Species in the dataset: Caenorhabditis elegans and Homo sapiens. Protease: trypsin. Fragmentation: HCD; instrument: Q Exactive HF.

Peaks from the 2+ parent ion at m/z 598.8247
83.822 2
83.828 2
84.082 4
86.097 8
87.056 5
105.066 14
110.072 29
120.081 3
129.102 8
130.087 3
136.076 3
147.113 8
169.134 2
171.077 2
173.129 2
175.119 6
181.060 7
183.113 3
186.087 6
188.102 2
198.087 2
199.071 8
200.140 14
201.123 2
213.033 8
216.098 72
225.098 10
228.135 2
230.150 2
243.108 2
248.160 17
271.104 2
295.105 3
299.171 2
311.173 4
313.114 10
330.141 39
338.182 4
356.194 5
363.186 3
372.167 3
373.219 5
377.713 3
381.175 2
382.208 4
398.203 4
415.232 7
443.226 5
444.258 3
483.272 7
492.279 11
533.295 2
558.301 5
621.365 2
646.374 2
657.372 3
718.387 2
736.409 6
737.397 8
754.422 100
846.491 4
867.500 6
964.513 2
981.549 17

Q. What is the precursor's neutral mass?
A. 1195.635 Da, from (m/z − 1.00728) × 2.

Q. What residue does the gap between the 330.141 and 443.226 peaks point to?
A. The match is leucine or isoleucine (L/I): gap 113.085, residue mass 113.084.

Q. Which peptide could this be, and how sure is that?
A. SQNIPVNAPTR
Chance of being right: 0.99

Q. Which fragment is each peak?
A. y1 175.119, y3 373.219, y4 444.258, y5 558.301, y6 657.372, y7 754.422, y7++ 377.713, y8 867.500, y9 981.549, b2 216.098, b3 330.141, b4 443.226, y3-NH3 356.194, y7-H2O 736.409, y7-NH3 737.397, y9-NH3 964.513, b2-H2O 198.087, b2-NH3 199.071, b3-NH3 313.114, a2 188.102, a4 415.232, NA internal 186.087, NI-CO internal 200.140, NI internal 228.135, QN internal 243.108, PVN internal 311.173, PVNA internal 382.208, L/I immonium 86.097, N immonium 87.056

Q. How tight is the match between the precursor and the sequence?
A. Theory gives m/z 598.8227; the error is then +3.3 ppm.

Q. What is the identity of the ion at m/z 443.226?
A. m/z 443.226 represents b4, namely the first 4 residues (SQNI), charge 1+.

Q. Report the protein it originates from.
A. Uncharacterized protein C51G7.4 (C51G7.4, Q9N5W1, Caenorhabditis elegans), residues 401 to 411; it is shared, with other genes numbering 2.

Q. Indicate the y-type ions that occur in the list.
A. y1, y3, y4, y5, y6, y7, y8 and y9.